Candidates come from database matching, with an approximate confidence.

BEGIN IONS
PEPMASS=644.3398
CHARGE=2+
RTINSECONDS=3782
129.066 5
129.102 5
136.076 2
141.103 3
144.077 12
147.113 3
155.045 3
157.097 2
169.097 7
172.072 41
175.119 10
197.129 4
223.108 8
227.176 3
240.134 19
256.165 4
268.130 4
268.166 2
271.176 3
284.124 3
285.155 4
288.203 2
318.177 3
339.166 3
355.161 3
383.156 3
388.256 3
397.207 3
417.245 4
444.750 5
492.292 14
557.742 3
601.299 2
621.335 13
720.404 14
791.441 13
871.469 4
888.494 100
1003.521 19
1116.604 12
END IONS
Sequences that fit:
* [Carbamyl]-QIDPAVEGFIR (confident)
Formula: C57H90N16O18
Theoretical neutral mass: 1286.6619 Da
Precursor error: +2.4 ppm
Explained intensity: 79%
Observed mass: 1286.665 Da
Order taken from the database: G8-F9
Peak identities: {"888.494": "y8", "172.072": "b1", "1003.521": "y9", "492.292": "y4", "720.404": "y6", "621.335": "y5", "791.441": "y7", "1116.604": "y10", "144.077": "a1", "175.119": "y1", "169.097": "int. PA", "444.750": "y8(2+)", "285.155": "b2", "268.130": "b2-NH3", "871.469": "y8-NH3", "383.156": "b3-NH3", "284.124": "int. DPA", "397.207": "int. IDPA", "141.103": "int. PA-CO", "271.176": "y2-NH3", "601.299": "int. PAVEGF", "288.203": "y2", "268.166": "int. PAV"}

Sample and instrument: The sample is from Homo sapiens. Experimental condition: clinical group: histologically normal; time: adult; material: CD4+ T cells; extract: basic reversed-phase peptide fractionation; method: basic reversed-phase fractionation, LTQ Orbitrap Elite; fraction: 04. Method used for fragmentation: HCD.